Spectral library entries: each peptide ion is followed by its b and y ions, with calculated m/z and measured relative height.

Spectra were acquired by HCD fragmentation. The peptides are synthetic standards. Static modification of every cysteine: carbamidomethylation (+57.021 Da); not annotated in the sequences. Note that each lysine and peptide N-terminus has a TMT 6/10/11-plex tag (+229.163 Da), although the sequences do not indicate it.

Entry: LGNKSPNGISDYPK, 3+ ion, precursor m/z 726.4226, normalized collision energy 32
237.168, 200 [y2 2+] / 343.254, 1100 [b1] / 376.276, 1500 [y1] / 400.276, 200 [b2] / 436.292, 900 [b4 2+] / 473.328, 5498 [y2] / 479.808, 2700 [b5 2+] / 514.319, 500 [b3] / 585.356, 2100 [b7 2+] / 610.330, 300 [y9 2+]
613.867, 3201 [b8 2+] / 636.392, 5601 [y3] / 670.409, 3000 [b9 2+] / 713.925, 1300 [b10 2+] / 751.419, 900 [y4] / 771.438, 10000 [b11 2+] / 832.475, 200 [y11 2+] / 838.451, 3101 [y5] / 852.970, 2300 [b12 2+] / 871.577, 200 [b4]
889.496, 300 [y12 2+] / 901.496, 200 [b13 2+] / 918.007, 2000 [y13 2+] / 951.535, 400 [y6] / 958.609, 600 [b5] / 1008.556, 800 [y7] / 1122.599, 200 [y8] / 1169.704, 100 [b7] / 1219.652, 900 [y9] / 1226.726, 100 [b8]
1306.684, 300 [y10] / 1339.810, 100 [b9] / 1541.869, 400 [b11] / 1704.932, 200 [b12]

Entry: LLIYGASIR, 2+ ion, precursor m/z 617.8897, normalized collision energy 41
175.119, 10000 [y1] / 288.203, 1200 [y2] / 343.254, 9102 [b1] / 375.235, 700 [y3] / 446.272, 400 [y4] / 456.338, 9102 [b2] / 503.294, 1801 [y5] / 569.422, 7700 [b3] / 666.357, 3000 [y6] / 732.486, 2200 [b4]
779.441, 2600 [y7] / 789.507, 4399 [b5] / 860.544, 2300 [b6] / 892.525, 3999 [y8] / 947.576, 1400 [b7]

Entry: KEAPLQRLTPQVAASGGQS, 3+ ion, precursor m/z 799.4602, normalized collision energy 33
106.050, 649 [y1] / 234.108, 2208 [y2] / 291.130, 649 [y3] / 294.218, 390 [b1 2+] / 348.151, 779 [y4] / 358.739, 1948 [b2 2+] / 394.258, 2597 [b3 2+] / 435.183, 1298 [y5] / 442.784, 260 [b4 2+] / 499.326, 779 [b5 2+]
506.221, 779 [y6] / 563.355, 390 [b6 2+] / 577.258, 649 [y7] / 587.428, 779 [b1] / 641.406, 1558 [b7 2+] / 676.326, 130 [y8] / 697.948, 909 [b8 2+] / 716.471, 1298 [b2] / 748.472, 4027 [b9 2+] / 787.508, 649 [b3]
796.998, 130 [b10 2+] / 861.027, 7400 [b11 2+] / 901.437, 520 [y10] / 910.562, 7013 [b12 2+] / 946.080, 10000 [b13 2+] / 981.599, 7140 [b14 2+] / 997.645, 130 [b5] / 1025.115, 4157 [b15 2+] / 1053.625, 3377 [b16 2+] / 1082.136, 4807 [b17 2+]
1146.165, 260 [b18 2+]

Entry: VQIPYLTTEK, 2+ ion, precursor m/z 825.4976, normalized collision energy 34
329.239, 3999 [b1] / 376.276, 2400 [y1] / 457.297, 9502 [b2] / 505.318, 900 [y2] / 540.811, 300 [y7 2+] / 570.381, 8501 [b3] / 597.353, 100 [y8 2+] / 606.366, 1200 [y3] / 667.434, 100 [b4] / 707.414, 2100 [y4]
820.498, 1200 [y5] / 830.497, 900 [b5] / 943.581, 800 [b6] / 983.561, 600 [y6] / 1044.629, 300 [b7] / 1080.614, 10000 [y7] / 1145.677, 200 [b8] / 1193.698, 1000 [y8] / 1274.719, 500 [b9] / 1321.756, 1600 [y9]

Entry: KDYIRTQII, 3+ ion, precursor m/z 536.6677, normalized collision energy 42
132.102, 1700 [y1] / 245.186, 600 [y2] / 294.218, 1500 [b1 2+] / 351.731, 10000 [b2 2+] / 433.263, 4700 [b3 2+] / 489.805, 3201 [b4 2+] / 567.855, 400 [b5 2+] / 587.428, 1300 [b1] / 618.379, 3000 [b6 2+] / 630.393, 600 [y5]
682.409, 1000 [b7 2+] / 702.455, 500 [b2] / 743.477, 500 [y6] / 906.541, 2800 [y7] / 1021.568, 900 [y8]

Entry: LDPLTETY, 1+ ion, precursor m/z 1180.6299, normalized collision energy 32
283.129, 200 [y2] / 343.254, 1600 [b1] / 458.281, 10000 [b2] / 555.334, 700 [b3] / 668.418, 1300 [b4] / 723.356, 300 [y6] / 769.466, 800 [b5] / 898.508, 1400 [b6] / 999.556, 1000 [b7]

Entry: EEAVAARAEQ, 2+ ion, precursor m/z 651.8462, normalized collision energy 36
147.076, 3999 [y1] / 276.119, 600 [y2] / 347.156, 500 [y3] / 359.213, 4700 [b1] / 478.772, 5898 [b7 2+] / 488.255, 4399 [b2] / 503.257, 600 [y4] / 514.290, 1300 [b8 2+] / 559.292, 3999 [b3] / 574.294, 800 [y5]
578.812, 10000 [b9 2+] / 645.331, 2100 [y6] / 658.361, 6602 [b4] / 729.398, 4600 [b5] / 744.400, 1300 [y7] / 800.435, 2200 [b6] / 815.437, 3101 [y8] / 944.480, 2600 [y9]

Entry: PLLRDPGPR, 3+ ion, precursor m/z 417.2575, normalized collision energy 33
175.119, 600 [y1] / 213.627, 300 [y4 2+] / 272.172, 100 [y2] / 329.193, 300 [y3] / 355.250, 800 [b4 2+] / 412.763, 10000 [b5 2+] / 426.246, 8901 [y4] / 440.307, 1200 [b2] / 489.800, 1300 [b7 2+] / 538.327, 200 [b8 2+]
541.273, 100 [y5] / 553.391, 400 [b3]

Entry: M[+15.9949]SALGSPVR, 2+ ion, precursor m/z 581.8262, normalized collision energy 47
175.119, 10000 [y1] / 274.187, 200 [y2] / 371.240, 2100 [y3] / 377.206, 400 [b1] / 458.272, 500 [y4] / 464.238, 400 [b2] / 515.294, 1300 [y5] / 535.275, 800 [b3] / 628.378, 700 [y6] / 648.359, 300 [b4]
699.415, 3501 [y7] / 705.380, 400 [b5] / 786.447, 2600 [y8] / 792.412, 300 [b6]

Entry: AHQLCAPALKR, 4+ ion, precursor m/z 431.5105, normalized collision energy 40
175.119, 3701 [y1] / 219.637, 2600 [b2 2+] / 266.692, 200 [y2 2+] / 271.855, 100 [y5 3+] / 283.666, 4700 [b3 2+] / 301.207, 8999 [b1] / 323.234, 300 [y3 2+] / 340.208, 700 [b4 2+] / 358.753, 500 [y4 2+] / 407.279, 3999 [y5 2+]
420.223, 400 [b5 2+] / 438.266, 10000 [b2] / 442.798, 2500 [y6 2+] / 455.742, 100 [b6 2+] / 522.813, 4099 [y7 2+] / 532.377, 200 [y2] / 566.325, 2000 [b3] / 579.355, 1400 [y8 2+] / 643.384, 300 [y9 2+] / 645.461, 100 [y3]
679.409, 500 [b4] / 716.498, 300 [y4] / 813.551, 1700 [y5] / 884.588, 400 [y6] / 1044.619, 200 [y7]